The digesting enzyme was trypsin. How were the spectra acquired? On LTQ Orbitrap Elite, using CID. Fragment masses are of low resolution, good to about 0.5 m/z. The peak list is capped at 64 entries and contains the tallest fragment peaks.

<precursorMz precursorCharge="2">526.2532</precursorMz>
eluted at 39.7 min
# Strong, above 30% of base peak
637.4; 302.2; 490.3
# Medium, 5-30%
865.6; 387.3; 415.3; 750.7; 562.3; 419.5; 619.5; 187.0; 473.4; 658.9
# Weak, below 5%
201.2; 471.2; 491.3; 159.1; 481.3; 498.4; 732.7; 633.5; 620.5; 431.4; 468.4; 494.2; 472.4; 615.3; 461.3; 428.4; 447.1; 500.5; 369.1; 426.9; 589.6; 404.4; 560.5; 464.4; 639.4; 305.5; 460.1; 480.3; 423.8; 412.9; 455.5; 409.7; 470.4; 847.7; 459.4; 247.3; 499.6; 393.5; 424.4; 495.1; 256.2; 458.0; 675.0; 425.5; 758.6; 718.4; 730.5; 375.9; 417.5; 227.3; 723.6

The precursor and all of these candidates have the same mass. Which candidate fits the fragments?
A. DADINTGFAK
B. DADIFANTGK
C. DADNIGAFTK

DADIFANTGK (B).

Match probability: 0.99
Interpreted peaks: y6 = 637.4, b3 = 302.2, y5 = 490.3, y8 = 865.6, a4 = 387.3, b4 = 415.3, y7 = 750.7, b5 = 562.3, y4 = 419.5, y6-H2O = 619.5, y5-NH3 = 473.4, y5+i = 491.3, a2 = 159.1, b6 = 633.5, b6-H2O = 615.3, y3 = 305.5